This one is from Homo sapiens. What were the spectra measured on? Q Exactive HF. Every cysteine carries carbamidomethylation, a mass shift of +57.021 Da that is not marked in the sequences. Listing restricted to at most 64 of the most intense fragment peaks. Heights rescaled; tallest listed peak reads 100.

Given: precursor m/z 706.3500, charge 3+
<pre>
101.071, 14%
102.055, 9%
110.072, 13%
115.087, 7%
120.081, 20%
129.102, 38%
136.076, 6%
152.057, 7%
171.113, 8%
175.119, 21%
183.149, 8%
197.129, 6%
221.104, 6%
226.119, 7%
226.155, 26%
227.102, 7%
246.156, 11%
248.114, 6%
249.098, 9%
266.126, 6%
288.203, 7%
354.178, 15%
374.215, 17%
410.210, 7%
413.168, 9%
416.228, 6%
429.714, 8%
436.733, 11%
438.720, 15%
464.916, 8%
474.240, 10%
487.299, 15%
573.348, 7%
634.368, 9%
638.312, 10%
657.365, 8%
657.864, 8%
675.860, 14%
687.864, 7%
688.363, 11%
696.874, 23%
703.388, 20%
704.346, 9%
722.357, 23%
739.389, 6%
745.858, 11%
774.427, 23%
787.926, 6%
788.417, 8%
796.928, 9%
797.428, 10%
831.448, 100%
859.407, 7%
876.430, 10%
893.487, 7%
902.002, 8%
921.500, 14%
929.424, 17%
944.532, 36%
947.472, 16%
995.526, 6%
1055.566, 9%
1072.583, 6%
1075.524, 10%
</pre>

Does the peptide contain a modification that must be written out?
Yes, specifically phosphorylation on S16.

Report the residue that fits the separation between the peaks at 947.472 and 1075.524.
Gap: 128.052 | Match: glutamine (Q) | Residue mass: 128.059

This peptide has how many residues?
It has 21 residues.

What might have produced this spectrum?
{"QHLGATGGPGAQLGAS(+79.97)FLQAR": "99%"}

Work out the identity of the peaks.
101.071 a1+ | 110.072 immonium H | 120.081 immonium F | 171.113 LG internal | 175.119 y1+ | 226.119 PGA internal | 246.156 y2+ | 248.114 b2-H2O+ | 249.098 b2-NH3+ | 266.126 b2+ | 354.178 PGAQ internal | 374.215 y3+ | 410.210 b9++ | 416.228 y8-H3PO4++ | 429.714 b10-H2O++ | 438.720 b10++ | 474.240 b11++ | 487.299 y4+ | 634.368 y5+ | 703.388 y6-H3PO4+ | 704.346 b8-H2O+ | 722.357 b8+ | 774.427 y7-H3PO4+ | 831.448 y8-H3PO4+ | 859.407 b10-NH3+ | 876.430 b10+ | 929.424 y8+ | 944.532 y9-H3PO4+ | 947.472 b11+ | 1072.583 y10-H3PO4+ | 1075.524 b12+

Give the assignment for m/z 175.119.
m/z 175.119 corresponds to y1+, i.e. the last residue (R), charge 1+.

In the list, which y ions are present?
y1, y2, y3, y4, y5 and y8.

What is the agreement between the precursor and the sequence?
Calculated m/z: 706.3478; error: +3.1 ppm.